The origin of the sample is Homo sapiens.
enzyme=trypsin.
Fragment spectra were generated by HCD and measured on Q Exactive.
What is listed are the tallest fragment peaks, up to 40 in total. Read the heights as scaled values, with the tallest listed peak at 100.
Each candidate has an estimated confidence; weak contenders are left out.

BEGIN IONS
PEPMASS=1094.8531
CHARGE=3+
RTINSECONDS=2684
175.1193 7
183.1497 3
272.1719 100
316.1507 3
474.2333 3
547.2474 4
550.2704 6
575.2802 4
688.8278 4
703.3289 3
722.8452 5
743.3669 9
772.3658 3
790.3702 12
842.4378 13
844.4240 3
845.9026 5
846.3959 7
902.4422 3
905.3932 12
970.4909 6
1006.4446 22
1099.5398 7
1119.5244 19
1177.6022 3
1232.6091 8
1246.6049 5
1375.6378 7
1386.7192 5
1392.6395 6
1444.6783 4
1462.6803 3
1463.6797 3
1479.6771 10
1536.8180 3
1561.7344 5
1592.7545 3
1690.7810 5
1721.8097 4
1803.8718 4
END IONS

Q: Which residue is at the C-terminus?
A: Arginine, i.e. R.

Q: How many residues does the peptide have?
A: 29 amino acid residues.

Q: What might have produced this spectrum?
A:
- SSN(deam)RTPVVQEFESVELSC(cam)IITDSQTSDPR	90%

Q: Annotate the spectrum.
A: 175.1193 y1 +R, 272.1719 y2 +P, 474.2333 y4 +SD, 575.2802 y5 +T, 703.3289 y6 +Q, 790.3702 y7 +S, 905.3932 y8 +D, 1006.4446 y9 +T, 1119.5244 y10 +I, 1232.6091 y11 +I, 1392.6395 y12 +C(cam), 1479.6771 y13 +S, 1592.7545 y14 +L, 1721.8097 y15 +E, 547.2474 b5, 743.3669 b7 +PV, 842.4378 b8 +V, 970.4909 b9 +Q, 1099.5398 b10 +E, 550.2704 b10^2, 1246.6049 b11 +F, 1375.6378 b12 +E, 1462.6803 b13 +S, 1561.7344 b14 +V, 1690.7810 b15 +E, 845.9026 b15^2, 1803.8718 b16 +L, 902.4422 b16^2, 772.3658 y7-H2O, 1444.6783 b13-H2O, 722.8452 b13-H2O^2, 316.1507 internal ESV, 1463.6797 b13 iso1

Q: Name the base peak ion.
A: The ion y2 accounts for m/z 272.1719: the last 2 residues (PR), charge 1+.